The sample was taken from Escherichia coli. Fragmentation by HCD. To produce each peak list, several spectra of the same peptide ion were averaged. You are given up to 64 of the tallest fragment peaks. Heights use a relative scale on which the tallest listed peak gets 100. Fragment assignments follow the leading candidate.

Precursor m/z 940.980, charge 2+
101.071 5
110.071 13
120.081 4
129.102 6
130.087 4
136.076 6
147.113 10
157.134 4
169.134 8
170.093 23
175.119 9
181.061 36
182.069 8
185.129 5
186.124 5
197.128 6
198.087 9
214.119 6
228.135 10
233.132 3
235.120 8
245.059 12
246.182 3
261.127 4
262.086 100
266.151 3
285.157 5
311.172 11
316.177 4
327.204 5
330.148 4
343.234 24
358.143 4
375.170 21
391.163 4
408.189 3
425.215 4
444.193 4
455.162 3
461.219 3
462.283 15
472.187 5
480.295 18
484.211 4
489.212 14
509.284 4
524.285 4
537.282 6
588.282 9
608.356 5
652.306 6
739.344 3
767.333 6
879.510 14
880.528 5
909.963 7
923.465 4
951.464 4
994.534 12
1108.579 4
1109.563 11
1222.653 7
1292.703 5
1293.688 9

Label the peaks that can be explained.
y1 +K (147.113), y2 +V (246.182), y3 +P (343.234), y4 +H (480.295), y5 +Q (608.356), y8 +GTL (879.510), y9 +N[Deamidated] (994.534), y10 +N[Deamidated] (1109.563), y11 +L (1222.653), y12 +A (1293.688), b2 +NM[Oxidation] (262.086), b3 +I (375.170), b4 +N (489.212), b5 +V (588.282), y1-H2O (129.102), y1-NH3 (130.087), y4-H2O (462.283), b2-CH4SO (198.087), b2-NH3 (245.059), b3-CH4SO (311.172), b3-NH3 (358.143), b4-CH4SO (425.215), b4-NH3 (472.187), b5-CH4SO (524.285), a4 (461.219), int AL-CO (157.134), int PV-CO (169.134), int AL (185.129), int NV-CO (186.124), int PV (197.128), int NV (214.119), int IN (228.135), int M[Oxidation]I-CO (233.132), int HP (235.120), int M[Oxidation]I (261.127), int NVA (285.157), int INV (327.204), immonium Q (101.071), immonium H (110.071), y8 isotope (880.528)

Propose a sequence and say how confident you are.
NM[Oxidation]INVALN[Deamidated]N[Deamidated]GTLQHPVK
Confidence: 0.99

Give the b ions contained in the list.
b2, b3, b4 and b5.

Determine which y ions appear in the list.
y1, y2, y3, y4, y5, y8, y9, y10, y11 and y12.

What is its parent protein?
Small ribosomal subunit protein uS5 (rpsE, P0A7W1), residues 70 to 86.

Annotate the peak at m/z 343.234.
At m/z 343.234: y3, corresponding to the last 3 residues (PVK), charge 1+.